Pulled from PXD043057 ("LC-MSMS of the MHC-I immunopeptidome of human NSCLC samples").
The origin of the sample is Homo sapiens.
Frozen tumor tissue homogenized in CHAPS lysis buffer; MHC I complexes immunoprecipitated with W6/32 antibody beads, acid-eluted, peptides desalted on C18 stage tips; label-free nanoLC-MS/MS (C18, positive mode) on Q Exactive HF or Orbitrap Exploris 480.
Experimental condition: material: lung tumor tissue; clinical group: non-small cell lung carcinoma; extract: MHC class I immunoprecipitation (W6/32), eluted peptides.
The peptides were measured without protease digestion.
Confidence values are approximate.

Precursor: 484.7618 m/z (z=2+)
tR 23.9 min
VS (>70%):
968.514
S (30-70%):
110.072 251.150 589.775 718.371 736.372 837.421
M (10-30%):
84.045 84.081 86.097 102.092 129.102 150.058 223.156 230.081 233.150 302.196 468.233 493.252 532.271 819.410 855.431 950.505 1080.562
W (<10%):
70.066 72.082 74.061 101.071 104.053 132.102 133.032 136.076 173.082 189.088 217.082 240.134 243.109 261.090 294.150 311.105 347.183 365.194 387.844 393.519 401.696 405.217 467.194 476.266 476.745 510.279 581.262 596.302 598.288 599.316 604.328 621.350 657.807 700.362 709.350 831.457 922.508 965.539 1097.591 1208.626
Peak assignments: y1 +L = 132.102, y2 +T = 233.150, y4 +KD = 476.266, y5 +Q = 604.328, y6 +N = 718.371, y7 +L = 831.457, b2 +HL = 251.150, b3 +N = 365.194, b4 +Q = 493.252, b5 +K = 621.350, b6 +D = 736.372, b7 +T = 837.421, y6-H2O = 700.362, b3-H2O = 347.183, b7-H2O = 819.410, a2 = 223.156, p = 968.514, internal DT-CO = 189.088, internal DT = 217.082, internal NQ = 243.109, imm(T) = 74.061, imm(Q-NH3) = 84.045, imm(K-NH3) = 84.081, imm(L/I) = 86.097, imm(Q) = 101.071, imm(H) = 110.072
Suggested sequence: HLNQKDTL 99%
Molecular formula: C41H69N13O14; Theoretical neutral mass: 967.5087 Da; Precursor mass error: +0.4 ppm; From protein: HLA class II histocompatibility antigen, DM beta chain (HLA-DMB, P28068); Position in protein: 79-86; Order not fixed by the main ion series: none